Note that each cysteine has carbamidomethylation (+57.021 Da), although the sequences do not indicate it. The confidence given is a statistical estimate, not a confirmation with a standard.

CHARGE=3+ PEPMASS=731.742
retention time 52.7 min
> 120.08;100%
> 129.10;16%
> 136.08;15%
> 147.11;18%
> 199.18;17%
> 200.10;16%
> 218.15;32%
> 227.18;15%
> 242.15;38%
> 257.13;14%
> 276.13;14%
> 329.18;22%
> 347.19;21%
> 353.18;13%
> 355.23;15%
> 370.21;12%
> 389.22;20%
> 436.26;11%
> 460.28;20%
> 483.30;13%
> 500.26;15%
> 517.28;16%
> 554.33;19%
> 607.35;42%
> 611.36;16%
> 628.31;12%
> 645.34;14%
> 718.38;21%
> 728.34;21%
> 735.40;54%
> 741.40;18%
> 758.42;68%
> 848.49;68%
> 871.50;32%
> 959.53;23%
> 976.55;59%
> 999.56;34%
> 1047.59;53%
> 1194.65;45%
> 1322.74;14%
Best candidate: ILQQAGFIQFAQLQFLEAK (confidence 99%)
Mods: none; Theoretical neutral mass: 2192.1994 Da; Matched intensity: 88%; Protein's organism: Homo sapiens; Observed mass: 2192.204 Da; Residues the ladder does not order: G6-F7
Peak labels:
* 120.08 = imm. F
* 129.10 = y1-H2O
* 147.11 = y1
* 199.18 = a2
* 200.10 = internal QA
* 218.15 = y2
* 227.18 = b2
* 242.15 = internal LQ
* 257.13 = internal QQ
* 276.13 = internal QF
* 329.18 = y3-H2O
* 347.19 = y3
* 355.23 = b3
* 370.21 = internal LQQ
* 389.22 = internal FIQ
* 460.28 = y4
* 483.30 = b4
* 517.28 = internal QLQF
* 554.33 = b5
* 607.35 = y5
* 718.38 = y6-NH3
* 735.40 = y6
* 741.40 = b7-NH3
* 758.42 = b7
* 848.49 = y7
* 871.50 = b8
* 959.53 = y8-NH3
* 976.55 = y8
* 999.56 = b9
* 1047.59 = y9
* 1194.65 = y10

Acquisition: Sample source (organism): Homo sapiens. The proteins underwent trypsin digestion. MS2 fragmentation method: HCD.